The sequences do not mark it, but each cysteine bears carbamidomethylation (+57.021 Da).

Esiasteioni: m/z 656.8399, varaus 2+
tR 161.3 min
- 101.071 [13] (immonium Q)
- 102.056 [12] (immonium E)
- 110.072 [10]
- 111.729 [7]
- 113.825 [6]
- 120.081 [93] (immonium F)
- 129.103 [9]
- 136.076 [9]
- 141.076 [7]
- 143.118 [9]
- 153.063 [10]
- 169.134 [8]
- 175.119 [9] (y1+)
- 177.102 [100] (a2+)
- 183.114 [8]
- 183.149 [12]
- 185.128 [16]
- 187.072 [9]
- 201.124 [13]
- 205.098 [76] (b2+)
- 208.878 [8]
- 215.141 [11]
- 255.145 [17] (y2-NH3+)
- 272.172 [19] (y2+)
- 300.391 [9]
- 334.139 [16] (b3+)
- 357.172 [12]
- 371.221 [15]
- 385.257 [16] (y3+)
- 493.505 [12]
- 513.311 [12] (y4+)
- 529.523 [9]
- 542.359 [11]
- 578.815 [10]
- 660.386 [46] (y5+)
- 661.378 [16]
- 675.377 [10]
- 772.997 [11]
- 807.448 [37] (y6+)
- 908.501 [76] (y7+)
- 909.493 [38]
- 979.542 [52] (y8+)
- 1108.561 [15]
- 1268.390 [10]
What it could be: {"GFEATFFQLPR": "99%"}
PTMs: none; Chemical formula: C63H89N15O16; Error: +3.1 ppm; Matched intensity: 64%; Backbone bonds with an ion: 9 of 10; Protein: Suppressor of tumorigenicity 14 protein (ST14, Q9Y5Y6); Protein's organism: Homo sapiens; Measured neutral mass: 1311.665 Da

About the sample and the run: Sample organism: Homo sapiens. Sample conditions: material: prostate tissue (FFPE radical prostatectomy); extract: whole cell protein extract, SAX fractionated; method: Super-SILAC spike-in reference, Q Exactive. Fragment ions were generated by HCD.